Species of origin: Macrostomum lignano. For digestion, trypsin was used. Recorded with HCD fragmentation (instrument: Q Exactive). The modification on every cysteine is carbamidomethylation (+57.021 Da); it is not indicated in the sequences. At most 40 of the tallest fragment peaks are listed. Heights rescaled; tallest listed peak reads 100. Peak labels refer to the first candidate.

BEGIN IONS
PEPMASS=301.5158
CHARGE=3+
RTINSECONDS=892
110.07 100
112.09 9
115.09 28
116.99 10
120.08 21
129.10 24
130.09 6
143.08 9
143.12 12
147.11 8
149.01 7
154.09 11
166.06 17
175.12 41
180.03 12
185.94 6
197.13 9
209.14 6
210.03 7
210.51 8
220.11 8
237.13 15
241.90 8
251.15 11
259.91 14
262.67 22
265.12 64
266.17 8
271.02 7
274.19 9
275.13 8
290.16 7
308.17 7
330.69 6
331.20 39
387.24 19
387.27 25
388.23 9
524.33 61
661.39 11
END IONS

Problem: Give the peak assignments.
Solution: 175.12 [y1+], 274.19 [y2+], 387.27 [y3+], 524.33 [y4+], 262.67 [y4++], 661.39 [y5+], 331.20 [y5++], 143.08 [b2+], 115.09 [a2+], 209.14 [int(VH-CO)], 237.13 [int(VH)], 251.15 [int(HL)], 275.13 [int(HH)], 308.17 [int(AVH)], 110.07 [immonium H], 112.09 [immonium R-NH3]

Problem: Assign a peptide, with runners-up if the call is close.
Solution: AAVHHLVR
Confidence: almost certain, 99%

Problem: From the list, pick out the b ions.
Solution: b2.

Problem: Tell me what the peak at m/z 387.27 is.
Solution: Identity of m/z 387.27: y3+ - the last 3 residues (LVR), charge 1+.

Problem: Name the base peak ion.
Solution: At m/z 110.07 the ion is immonium H, which denotes the immonium ion of histidine.

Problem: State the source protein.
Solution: Dihydropteridine reductase (A0A1I8JGJ5), residues 153 to 160 (not unique: other genes encoding it, 4).